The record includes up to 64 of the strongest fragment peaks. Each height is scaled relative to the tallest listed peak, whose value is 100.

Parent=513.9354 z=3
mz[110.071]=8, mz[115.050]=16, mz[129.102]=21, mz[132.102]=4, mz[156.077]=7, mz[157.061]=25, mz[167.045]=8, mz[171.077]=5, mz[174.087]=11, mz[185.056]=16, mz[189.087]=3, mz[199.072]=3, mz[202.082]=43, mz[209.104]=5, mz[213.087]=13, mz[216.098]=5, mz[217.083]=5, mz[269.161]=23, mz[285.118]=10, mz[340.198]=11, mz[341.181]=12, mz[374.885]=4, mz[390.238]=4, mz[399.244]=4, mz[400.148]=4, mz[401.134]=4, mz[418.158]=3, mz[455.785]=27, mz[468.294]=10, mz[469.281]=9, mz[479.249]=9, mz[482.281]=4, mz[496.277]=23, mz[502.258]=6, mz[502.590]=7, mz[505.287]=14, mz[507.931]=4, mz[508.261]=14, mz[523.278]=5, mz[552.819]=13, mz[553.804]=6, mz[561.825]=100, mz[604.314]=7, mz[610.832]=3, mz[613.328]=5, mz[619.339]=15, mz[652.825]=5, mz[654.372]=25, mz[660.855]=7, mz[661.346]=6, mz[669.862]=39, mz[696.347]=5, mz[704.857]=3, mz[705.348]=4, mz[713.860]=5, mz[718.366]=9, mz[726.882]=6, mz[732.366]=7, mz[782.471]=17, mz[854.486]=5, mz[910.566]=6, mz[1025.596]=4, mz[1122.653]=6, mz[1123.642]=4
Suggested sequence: SNTDPDKKWKAHL
Match probability: 0.99
Modifications: none
Error: +0.1 ppm
Matched intensity: 70%
Bond coverage: 12 of 12
Protein match: Endoribonuclease LACTB2 (LACTB2, Q53H82)
Organism: Homo sapiens
Order taken from the database: none
Annotated peaks:
mz[110.071]=8 imm. H, mz[115.050]=16 ?, mz[129.102]=21 ?, mz[132.102]=4 y1, mz[156.077]=7 ?, mz[157.061]=25 ?, mz[167.045]=8 ?, mz[171.077]=5 ?, mz[174.087]=11 a2, mz[185.056]=16 b2-NH3, mz[189.087]=3 internal TD-CO, mz[199.072]=3 internal TD-H2O, mz[202.082]=43 b2, mz[209.104]=5 internal AH, mz[213.087]=13 internal DP, mz[216.098]=5 internal NT, mz[217.083]=5 internal TD, mz[269.161]=23 y2, mz[285.118]=10 b3-H2O, mz[340.198]=11 y3, mz[341.181]=12 internal PDK, mz[374.885]=4 ?, mz[390.238]=4 ?, mz[399.244]=4 ?, mz[400.148]=4 b4-H2O, mz[401.134]=4 b4-NH3, mz[418.158]=3 b4, mz[455.785]=27 y7 2+, mz[468.294]=10 y4, mz[469.281]=9 ?, mz[479.249]=9 ?, mz[482.281]=4 ?, mz[496.277]=23 ?, mz[502.258]=6 ?, mz[502.590]=7 ?, mz[505.287]=14 ?, mz[507.931]=4 p-H2O 3+, mz[508.261]=14 p-NH3 3+, mz[523.278]=5 internal WKAH, mz[552.819]=13 y9-H2O 2+, mz[553.804]=6 ?, mz[561.825]=100 y9 2+, mz[604.314]=7 ?, mz[610.832]=3 y10-NH3 2+, mz[613.328]=5 ?, mz[619.339]=15 y10 2+, mz[652.825]=5 ?, mz[654.372]=25 y5, mz[660.855]=7 y11-H2O 2+, mz[661.346]=6 y11-NH3 2+, mz[669.862]=39 y11 2+, mz[696.347]=5 b12-NH3 2+, mz[704.857]=3 b12 2+, mz[705.348]=4 ?, mz[713.860]=5 ?, mz[718.366]=9 y12-NH3 2+, mz[726.882]=6 y12 2+, mz[732.366]=7 ?, mz[782.471]=17 y6, mz[854.486]=5 ?, mz[910.566]=6 y7, mz[1025.596]=4 y8, mz[1122.653]=6 y9, mz[1123.642]=4 ?

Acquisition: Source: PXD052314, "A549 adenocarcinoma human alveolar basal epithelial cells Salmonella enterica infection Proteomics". The study's record names Escherichia coli and Homo sapiens. Conditions of this sample: strain: A549; material: cells. The samples were not digested with a protease. Instrument used: Orbitrap Exploris 480. Fragmentation used: HCD.